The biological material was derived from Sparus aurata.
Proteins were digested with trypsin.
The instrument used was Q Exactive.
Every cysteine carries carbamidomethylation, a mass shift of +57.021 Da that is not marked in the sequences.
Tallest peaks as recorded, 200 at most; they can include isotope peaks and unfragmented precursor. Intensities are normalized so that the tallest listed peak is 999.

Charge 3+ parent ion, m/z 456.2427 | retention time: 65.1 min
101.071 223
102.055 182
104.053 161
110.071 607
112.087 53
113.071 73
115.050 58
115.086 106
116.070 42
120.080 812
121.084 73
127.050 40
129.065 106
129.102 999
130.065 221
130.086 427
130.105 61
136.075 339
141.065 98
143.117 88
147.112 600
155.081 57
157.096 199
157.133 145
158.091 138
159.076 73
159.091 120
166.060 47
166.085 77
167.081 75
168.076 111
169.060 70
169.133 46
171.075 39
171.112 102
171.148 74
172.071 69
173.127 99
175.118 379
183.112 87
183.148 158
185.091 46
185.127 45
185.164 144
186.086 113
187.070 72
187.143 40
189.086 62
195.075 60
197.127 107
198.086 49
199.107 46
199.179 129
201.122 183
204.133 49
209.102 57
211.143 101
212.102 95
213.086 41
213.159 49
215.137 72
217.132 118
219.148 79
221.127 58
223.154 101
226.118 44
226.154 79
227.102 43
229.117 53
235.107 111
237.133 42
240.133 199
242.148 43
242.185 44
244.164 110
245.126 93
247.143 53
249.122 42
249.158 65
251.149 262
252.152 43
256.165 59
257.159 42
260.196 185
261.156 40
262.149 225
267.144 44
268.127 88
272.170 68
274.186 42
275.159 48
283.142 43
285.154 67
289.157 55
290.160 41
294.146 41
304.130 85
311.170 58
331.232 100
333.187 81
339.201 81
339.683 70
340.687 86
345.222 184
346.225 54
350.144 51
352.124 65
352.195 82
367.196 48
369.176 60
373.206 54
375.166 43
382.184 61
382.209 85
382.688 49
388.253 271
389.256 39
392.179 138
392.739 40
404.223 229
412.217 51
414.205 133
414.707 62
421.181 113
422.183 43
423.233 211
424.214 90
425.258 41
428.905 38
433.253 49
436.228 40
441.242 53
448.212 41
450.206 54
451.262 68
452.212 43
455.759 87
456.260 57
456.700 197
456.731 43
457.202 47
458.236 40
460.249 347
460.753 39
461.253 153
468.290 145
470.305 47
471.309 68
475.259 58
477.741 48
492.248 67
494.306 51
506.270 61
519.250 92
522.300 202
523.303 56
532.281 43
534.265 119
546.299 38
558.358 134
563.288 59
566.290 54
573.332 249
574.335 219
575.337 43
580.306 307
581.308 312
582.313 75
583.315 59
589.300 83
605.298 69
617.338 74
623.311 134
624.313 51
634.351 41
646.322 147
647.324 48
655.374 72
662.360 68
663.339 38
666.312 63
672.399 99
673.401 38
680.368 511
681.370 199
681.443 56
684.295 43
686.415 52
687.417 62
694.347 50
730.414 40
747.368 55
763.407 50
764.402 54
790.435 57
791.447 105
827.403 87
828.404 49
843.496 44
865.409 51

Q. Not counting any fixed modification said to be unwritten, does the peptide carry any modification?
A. Yes, the peptide is modified: oxidation on M7.

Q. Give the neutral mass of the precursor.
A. It comes to 1365.706 Da, via (m/z − 1.00728) × 3.

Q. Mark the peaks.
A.
147.112 → y1
260.196 → y2
331.232 → y3
468.290 → y4
680.368 → y6
340.687 → y6²⁺
827.403 → y7
414.205 → y7²⁺
492.248 → y9²⁺
186.086 → b2
285.154 → b3
441.242 → b5
129.102 → y1-H2O
130.086 → y1-NH3
242.185 → y2-H2O
451.262 → y4-NH3
566.290 → y5-NH3
662.360 → y6-H2O
663.339 → y6-NH3
763.407 → y7-CH4SO
382.209 → y7-CH4SO²⁺
168.076 → b2-H2O
169.060 → b2-NH3
267.144 → b3-H2O
268.127 → b3-NH3
367.196 → b4-NH3
423.233 → b5-H2O
424.214 → b5-NH3
522.300 → b6-H2O
101.071 → a1
158.091 → a2
257.159 → a3
256.165 → internal GVV
304.130 → internal GVM[Oxidation]
350.144 → internal PDH
421.181 → internal PDHA
534.265 → internal PDHAL
104.053 → imm. M
110.071 → imm. H
130.105 → y1-H2O 13C
414.707 → y7²⁺ 13C
422.183 → internal PDHA 13C
523.303 → b6-H2O 13C
681.370 → y6 13C
828.404 → y7 13C

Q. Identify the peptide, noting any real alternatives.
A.
#1 QGVVGVM[Oxidation]PDHALK [99%]
Probable co-eluting peptide: KPEGPAPIIDAVR (3+, m/z 454.93): y1 175.118, b2 226.154, y2 274.186, y3 345.222, b4 412.217, y4 460.249, y5 573.332, b6 580.306, y6 686.415, b8 790.435